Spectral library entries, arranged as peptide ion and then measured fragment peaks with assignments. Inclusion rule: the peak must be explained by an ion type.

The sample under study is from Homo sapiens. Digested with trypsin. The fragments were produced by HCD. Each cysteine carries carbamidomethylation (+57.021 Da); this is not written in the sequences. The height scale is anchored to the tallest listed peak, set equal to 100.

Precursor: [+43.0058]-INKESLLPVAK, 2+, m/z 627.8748
129.103, 67 a1
130.086, 18 y1-NH3
147.113, 38 y1
200.139, 20 y2-H2O
201.123, 71 y2-NH3
218.150, 37 y2
268.166, 15 int. PVA
271.140, 24 b2
317.220, 12 y3
382.208, 12 b3-NH3
399.233, 7 b3
414.272, 100 y4
527.356, 19 y5
640.437, 12 y6
727.470, 42 y7
856.509, 26 y8
Confidence: 98%

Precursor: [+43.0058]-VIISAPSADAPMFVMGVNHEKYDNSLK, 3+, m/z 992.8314
115.087, 12 a1
120.082, 3 immonium F
129.103, 6 y1-H2O
143.082, 28 b1
157.098, 2 int. GV
167.082, 3 int. PS-H2O
183.114, 5 int. IS-H2O
185.093, 3 int. PS
199.182, 5 int. II-CO
201.124, 5 int. IS
227.176, 3 int. II
228.172, 8 a2
229.101, 3 int. PM
256.167, 100 b2
296.198, 17 int. IIS-H2O
314.208, 6 int. IIS
341.256, 5 a3
369.251, 31 b3
371.158, 11 int. PSAD
376.170, 4 int. PMF
438.273, 43 b4-H2O
442.195, 6 int. PSADA
456.284, 6 b4
461.273, 8 y4
475.238, 2 int. PMFV
509.311, 13 b5-H2O
576.299, 3 y5
739.368, 4 y6
867.462, 4 y7
996.496, 4 y8
1004.990, 15 y17++
1040.508, 12 y18++
1098.023, 3 y19++
1098.519, 6 y19++ iso1
1133.550, 7 y9
1177.049, 4 y21++
1217.080, 8 y22-NH3++
1225.589, 27 y22++
1247.600, 5 y10
1261.093, 3 y23++
1261.599, 5 y23++ iso1
1304.617, 5 y24++
1386.666, 3 y12-NH3
1403.688, 7 y12
1534.738, 7 y13
1633.833, 3 y14
2008.981, 4 y17
Confidence: 99%

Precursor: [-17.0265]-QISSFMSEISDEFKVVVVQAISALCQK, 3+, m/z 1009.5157
120.082, 38 immonium F
129.103, 43 y1-H2O
130.087, 5 y1-NH3
147.113, 15 y1
171.150, 15 int. VV-CO
197.129, 13 a2
199.145, 18 int. VV
200.104, 5 int. QA
225.124, 14 b2
228.135, 18 int. VQ
257.162, 10 y2-H2O
258.145, 15 y2-NH3
275.171, 11 y2
276.172, 12 int. FK
289.098, 12 int. CQ
299.172, 14 int. VQA
312.157, 24 b3
332.112, 5 int. SDE
381.177, 45 b4-H2O
399.188, 15 b4
418.174, 10 y3-NH3
435.204, 72 y3
518.261, 11 a5
528.248, 78 b5-H2O
546.259, 49 b5
548.288, 32 y4
619.326, 52 y5
677.300, 48 b6
706.356, 100 y6
746.321, 5 b7-H2O
806.862, 6 b14++
819.442, 79 y7
875.368, 14 b8-H2O
890.479, 68 y8
1001.511, 18 y9-NH3
1006.453, 22 b9
1018.539, 39 y9
1067.579, 5 y19++
1117.607, 33 y10
1175.624, 11 y21++
1216.672, 22 y11
1241.134, 6 y22++
1711.781, 12 b15
Confidence: 99%